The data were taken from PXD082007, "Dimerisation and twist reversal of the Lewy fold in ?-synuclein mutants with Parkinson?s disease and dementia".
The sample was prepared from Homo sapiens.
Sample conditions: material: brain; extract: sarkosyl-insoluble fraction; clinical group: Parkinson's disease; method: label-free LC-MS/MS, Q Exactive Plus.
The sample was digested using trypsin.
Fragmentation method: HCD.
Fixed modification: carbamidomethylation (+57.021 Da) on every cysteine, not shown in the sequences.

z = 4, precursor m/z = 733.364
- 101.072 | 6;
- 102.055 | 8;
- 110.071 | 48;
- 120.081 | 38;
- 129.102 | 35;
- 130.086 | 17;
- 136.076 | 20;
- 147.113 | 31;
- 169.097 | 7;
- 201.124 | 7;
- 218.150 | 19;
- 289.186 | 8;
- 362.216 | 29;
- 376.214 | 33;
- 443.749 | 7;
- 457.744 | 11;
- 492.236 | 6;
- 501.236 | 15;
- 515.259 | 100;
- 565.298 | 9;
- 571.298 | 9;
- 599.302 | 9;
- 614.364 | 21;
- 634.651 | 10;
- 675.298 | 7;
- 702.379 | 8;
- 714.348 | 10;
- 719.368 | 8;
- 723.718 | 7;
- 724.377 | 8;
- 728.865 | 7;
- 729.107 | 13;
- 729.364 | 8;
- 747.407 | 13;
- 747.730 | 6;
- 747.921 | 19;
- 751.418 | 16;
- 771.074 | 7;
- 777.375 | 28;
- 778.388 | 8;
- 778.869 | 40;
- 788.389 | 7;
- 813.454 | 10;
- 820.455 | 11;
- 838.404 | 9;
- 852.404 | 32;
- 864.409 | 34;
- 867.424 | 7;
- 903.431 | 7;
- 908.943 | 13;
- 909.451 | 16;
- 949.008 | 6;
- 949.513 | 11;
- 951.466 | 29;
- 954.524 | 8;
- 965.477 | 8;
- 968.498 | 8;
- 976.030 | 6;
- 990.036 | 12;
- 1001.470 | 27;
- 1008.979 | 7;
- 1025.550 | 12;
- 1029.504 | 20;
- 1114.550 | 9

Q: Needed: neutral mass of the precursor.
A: Take the m/z, subtract 1.00728, multiply what remains by 4, and you get 2929.427 Da.

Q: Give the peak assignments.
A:
147.113,y1+
218.150,y2+
289.186,y3+
565.298,y5+
777.375,y7+
864.409,y8+
1001.470,y9+
501.236,y9++
1114.550,y10+
867.424,y15++
951.466,y17++
634.651,y17+++
1008.979,y18++
614.364,b6+
751.418,b7+
376.214,b7++
457.744,b8++
1029.504,b9+
515.259,b9++
599.302,b11++
714.348,b13++
778.869,b14++
852.404,b15++
908.943,b16++
965.477,b17++
838.404,b22+++
129.102,y1-H2O+
130.086,y1-NH3+
201.124,y2-NH3+
492.236,y9-H2O++
728.865,prec-H2O++++
729.107,prec-NH3++++
169.097,internal-PA
675.298,internal-PATEEF
102.055,imm E
110.071,imm H
120.081,imm F
136.076,imm Y
729.364,prec-NH3++++ isotope
909.451,b16++ isotope

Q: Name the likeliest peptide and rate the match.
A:
  AIRTTAHYDPATEEFIIHSPDFEAAK [almost certain]

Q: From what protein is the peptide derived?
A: Peroxisomal acyl-coenzyme A oxidase 3 (ACOX3, O15254), residues 169 to 194.

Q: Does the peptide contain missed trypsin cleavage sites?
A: 1 missed: after R3.